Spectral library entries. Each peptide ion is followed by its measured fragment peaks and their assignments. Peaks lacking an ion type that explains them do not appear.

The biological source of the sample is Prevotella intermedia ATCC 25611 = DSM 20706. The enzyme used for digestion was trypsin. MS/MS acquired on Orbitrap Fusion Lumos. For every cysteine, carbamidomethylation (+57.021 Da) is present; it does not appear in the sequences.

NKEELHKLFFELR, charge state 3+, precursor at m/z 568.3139
x=110.0710 y=31 <imm. H>
x=120.0806 y=21 <imm. F>
x=175.1189 y=21 <y1>
x=226.1186 y=22 <b2-NH3>
x=243.1452 y=11 <b2>
x=251.1501 y=8 <LH internal>
x=266.1616 y=11 <HK internal>
x=288.2033 y=45 <y2>
x=355.1612 y=8 <b3-NH3>
x=417.2462 y=8 <y3>
x=431.7262 y=12 <b7-NH3++>
x=440.2383 y=9 <b7++>
x=476.7852 y=15 <y7++>
x=488.2672 y=8 <b8-NH3++>
x=496.7804 y=9 <b8++>
x=509.2375 y=8 <EELH internal>
x=545.3145 y=19 <y8++>
x=562.6393 y=11 <precursor-NH3+++>
x=562.9754 y=15 <precursor-NH3+++ 13C>
x=564.3148 y=28 <y4>
x=601.8571 y=11 <y9++>
x=657.3716 y=10 <y10-H2O++>
x=666.3790 y=13 <y10++>
x=711.3834 y=85 <y5>
x=721.8953 y=12 <y11-H2O++>
x=722.3954 y=16 <y11-H2O++ 13C>
x=730.9000 y=49 <y11++>
x=751.3755 y=7 <b6>
x=794.9477 y=9 <y12++>
x=824.4680 y=100 <y6>
x=952.5629 y=37 <y7>
How sure: 99%

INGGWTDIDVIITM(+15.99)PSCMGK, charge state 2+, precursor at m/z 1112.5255
x=129.1020 y=11 <y1-H2O>
x=147.1130 y=8 <y1>
x=159.0915 y=21 <imm. W>
x=172.0715 y=6 <NG internal>
x=187.1077 y=5 <y2-NH3>
x=200.1388 y=4 <a2>
x=204.1344 y=7 <y2>
x=228.1343 y=20 <b2>
x=229.0933 y=8 <NGG internal>
x=244.1075 y=5 <GW internal>
x=285.1570 y=8 <b3>
x=325.1501 y=5 <b4-NH3>
x=327.1123 y=5 <PSC-H2O internal>
x=328.1846 y=6 <IDV internal>
x=345.1224 y=12 <PSC internal>
x=415.1716 y=12 <NGGW internal>
x=445.1931 y=6 <TDID internal>
x=476.1625 y=7 <PSCM internal>
x=495.2054 y=12 <y4>
x=500.2648 y=4 <a5>
x=528.2572 y=7 <b5>
x=582.2386 y=6 <y5>
x=661.2809 y=8 <y6-H2O>
x=679.2912 y=100 <y6>
x=727.3064 y=11 <b7-NH3>
x=744.3346 y=6 <b7>
x=762.3280 y=25 <y7-CH4SO>
x=826.3289 y=12 <y7>
x=863.3770 y=25 <y8-CH4SO>
x=927.3734 y=21 <y8>
x=976.4615 y=24 <y9-CH4SO>
x=1040.4565 y=15 <y9>
x=1089.5454 y=15 <y10-CH4SO>
x=1153.5393 y=8 <y10>
x=1188.6091 y=5 <y11-CH4SO>
x=1252.6147 y=5 <y11>
x=1303.6396 y=15 <y12-CH4SO>
x=1367.6324 y=7 <y12>
x=1531.7532 y=6 <y14-CH4SO>
x=1632.7968 y=10 <y15-CH4SO>
How sure: 99%

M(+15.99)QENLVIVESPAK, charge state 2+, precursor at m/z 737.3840
x=101.0705 y=9 <imm. Q>
x=129.1019 y=27 <y1-H2O>
x=130.0859 y=8 <y1-NH3>
x=147.1124 y=22 <y1>
x=185.1646 y=7 <LV-CO internal>
x=200.1391 y=6 <y2-H2O>
x=212.1026 y=17 <b2-CH4SO>
x=213.1595 y=8 <LV internal>
x=218.1497 y=9 <y2>
x=258.0904 y=7 <b2-H2O>
x=259.0744 y=25 <b2-NH3>
x=276.1010 y=60 <b2>
x=297.1916 y=6 <y3-H2O>
x=315.2024 y=76 <y3>
x=327.2025 y=9 <NLV internal>
x=341.1452 y=14 <b3-CH4SO>
x=357.1768 y=7 <ENL internal>
x=384.2238 y=7 <y4-H2O>
x=402.2345 y=74 <y4>
x=405.1435 y=38 <b3>
x=440.2866 y=7 <NLVI internal>
x=456.2451 y=8 <ENLV internal>
x=491.1918 y=6 <a4>
x=502.1600 y=11 <b4-NH3>
x=513.2659 y=9 <y5-H2O>
x=519.1865 y=22 <b4>
x=531.2768 y=43 <y5>
x=568.2723 y=9 <b5-CH4SO>
x=604.2752 y=9 <a5>
x=615.2445 y=9 <b5-NH3>
x=630.3452 y=66 <y6>
x=632.2702 y=28 <b5>
x=705.3837 y=13 <precursor-CH4SO++>
x=714.3113 y=6 <b6-NH3>
x=728.8732 y=8 <precursor-NH3++>
x=731.3386 y=13 <b6>
x=743.4287 y=100 <y7>
x=842.4969 y=85 <y8>
x=955.5803 y=30 <y9>
x=1069.6222 y=47 <y10>
x=1180.6522 y=7 <y11-H2O>
x=1198.6636 y=50 <y11>
x=1309.6937 y=9 <y12-NH3>
x=1326.7197 y=6 <y12>
How sure: 99%